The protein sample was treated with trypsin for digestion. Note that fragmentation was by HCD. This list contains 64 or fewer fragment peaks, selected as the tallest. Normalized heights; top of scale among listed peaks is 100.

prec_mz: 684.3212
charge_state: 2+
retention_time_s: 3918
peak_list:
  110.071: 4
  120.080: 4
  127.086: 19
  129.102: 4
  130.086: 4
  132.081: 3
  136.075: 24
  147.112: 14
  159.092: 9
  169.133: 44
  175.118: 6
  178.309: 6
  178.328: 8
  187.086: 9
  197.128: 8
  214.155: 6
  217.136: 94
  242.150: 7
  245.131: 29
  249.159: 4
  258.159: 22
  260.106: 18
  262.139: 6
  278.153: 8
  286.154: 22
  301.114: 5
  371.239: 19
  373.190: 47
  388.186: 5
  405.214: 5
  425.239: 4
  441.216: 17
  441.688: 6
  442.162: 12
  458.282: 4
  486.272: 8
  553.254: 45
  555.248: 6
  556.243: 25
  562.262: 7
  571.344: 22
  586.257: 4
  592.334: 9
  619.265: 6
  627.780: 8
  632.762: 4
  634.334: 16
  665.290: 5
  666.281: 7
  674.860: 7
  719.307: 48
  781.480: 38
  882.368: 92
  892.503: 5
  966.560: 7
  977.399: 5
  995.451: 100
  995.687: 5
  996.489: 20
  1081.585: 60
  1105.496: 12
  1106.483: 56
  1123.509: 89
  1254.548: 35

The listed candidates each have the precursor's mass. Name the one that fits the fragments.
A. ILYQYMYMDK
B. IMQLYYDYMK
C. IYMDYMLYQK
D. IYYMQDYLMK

Candidate B. Matching b and y ions: 6 for A, 15 for B, 3 for C and 5 for D.

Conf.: 0.99
Annotated peaks: 995.451 y7; 217.136 a2; 882.368 y6; 1123.509 y8; 1106.483 y8-NH3; 719.307 y5; 373.190 b3; 553.254 y8-H2O^2; 1254.548 y9; 245.131 b2; 556.243 y4; 136.075 Imm-Y; 260.106 int(MQ); 441.216 y3; 147.112 y1; 442.162 int(YYD); 1105.496 y8-H2O; 278.153 y2; 627.780 y9^2; 486.272 b4; 562.262 y8^2; 242.150 int(QL); 214.155 int(QL-CO); 619.265 y9-NH3^2; 555.248 int(LYYD); 441.688 y6^2; 405.214 int(QLY); 130.086 y1-NH3; 129.102 y1-H2O; 458.282 a4
Probable second peptide in the scan: VWDGQPLPIVDK (2+, m/z 683.87): 262.139 y2; 286.154 b2; 571.344 y5; 586.257 b5; 781.480 y7; 966.560 y9; 1081.585 y10